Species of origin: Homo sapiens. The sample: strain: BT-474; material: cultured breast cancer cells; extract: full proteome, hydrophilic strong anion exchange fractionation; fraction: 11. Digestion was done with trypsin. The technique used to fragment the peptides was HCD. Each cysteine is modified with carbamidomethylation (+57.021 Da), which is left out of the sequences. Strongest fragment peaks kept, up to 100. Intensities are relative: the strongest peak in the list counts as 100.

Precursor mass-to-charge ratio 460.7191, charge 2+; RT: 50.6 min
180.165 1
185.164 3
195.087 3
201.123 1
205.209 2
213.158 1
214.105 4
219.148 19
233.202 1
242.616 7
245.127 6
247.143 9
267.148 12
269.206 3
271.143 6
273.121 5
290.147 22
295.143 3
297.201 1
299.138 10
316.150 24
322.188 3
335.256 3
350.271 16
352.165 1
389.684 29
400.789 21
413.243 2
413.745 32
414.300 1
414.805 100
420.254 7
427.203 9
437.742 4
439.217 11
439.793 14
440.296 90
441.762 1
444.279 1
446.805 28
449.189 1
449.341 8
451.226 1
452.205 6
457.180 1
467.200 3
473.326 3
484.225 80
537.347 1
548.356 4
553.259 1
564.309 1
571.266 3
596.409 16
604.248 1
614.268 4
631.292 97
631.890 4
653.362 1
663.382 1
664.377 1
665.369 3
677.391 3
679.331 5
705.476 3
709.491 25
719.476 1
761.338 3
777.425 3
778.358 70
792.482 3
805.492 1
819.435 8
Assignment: [+43.0058]-VFFGHDR, near certain
PTMs: carbamylation on the N-terminus; Calculated monoisotopic mass: 919.4301 Da; Share of listed intensity explained: 43%; Cleavages seen: 5 of 6; Protein match: Trafficking protein particle complex subunit 8 (TRAPPC8, Q9Y2L5); Measured neutral mass: 919.424 Da
Fragment matches: 195.087 = internal-GH; 242.616 = y4 2+; 267.148 = internal-FF-CO; 273.121 = y2-NH3; 290.147 = b2; 295.143 = internal-FF; 316.150 = b5 2+; 352.165 = internal-FFG; 389.684 = y6 2+; 427.203 = y3; 452.205 = prec-NH3 2+; 457.180 = internal-FGHD; 467.200 = y4-NH3; 484.225 = y4; 614.268 = y5-NH3; 631.292 = b5; 761.338 = y6-NH3; 778.358 = y6